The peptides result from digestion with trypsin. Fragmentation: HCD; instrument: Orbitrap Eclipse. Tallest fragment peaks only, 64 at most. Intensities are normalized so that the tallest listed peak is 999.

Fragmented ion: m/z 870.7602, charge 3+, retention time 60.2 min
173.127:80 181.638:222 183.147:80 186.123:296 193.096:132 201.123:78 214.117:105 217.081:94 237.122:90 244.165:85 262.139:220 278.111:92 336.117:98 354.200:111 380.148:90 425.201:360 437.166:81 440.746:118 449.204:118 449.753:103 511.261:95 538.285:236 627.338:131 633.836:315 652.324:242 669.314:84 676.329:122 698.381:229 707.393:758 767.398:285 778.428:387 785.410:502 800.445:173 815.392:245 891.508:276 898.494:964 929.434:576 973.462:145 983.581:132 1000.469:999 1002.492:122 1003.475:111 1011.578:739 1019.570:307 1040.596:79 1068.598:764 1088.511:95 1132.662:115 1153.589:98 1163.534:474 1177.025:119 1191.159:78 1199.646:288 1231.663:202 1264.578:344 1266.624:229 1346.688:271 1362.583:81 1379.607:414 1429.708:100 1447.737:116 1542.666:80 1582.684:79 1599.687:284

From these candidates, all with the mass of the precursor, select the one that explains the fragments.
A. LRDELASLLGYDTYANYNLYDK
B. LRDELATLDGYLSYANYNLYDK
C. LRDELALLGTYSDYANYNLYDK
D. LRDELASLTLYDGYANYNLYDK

The answer is A. Matches among the b and y ions: 22 for A, 11 for B, 11 for C and 14 for D.

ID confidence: almost certain
Annotated peaks: SL-CO internal 173.127, SL internal 201.123, DT internal 217.081, y2 262.139, NY internal 278.111, GYD internal 336.117, y3 425.201, GYDT internal 437.166, b8-H2O^2+ 440.746, LGYD internal 449.204, b8^2+ 449.753, y4 538.285, b5 627.338, y5 652.324, b6 698.381, b7-H2O 767.398, b7 785.410, y6 815.392, b8 898.494, y7 929.434, a9 983.581, y8 1000.469, b9 1011.578, b10 1068.598, y9 1163.534, b11 1231.663, y10 1264.578, b12 1346.688, y11-NH3 1362.583, y11 1379.607, b13 1447.737, y12 1542.666, y13 1599.687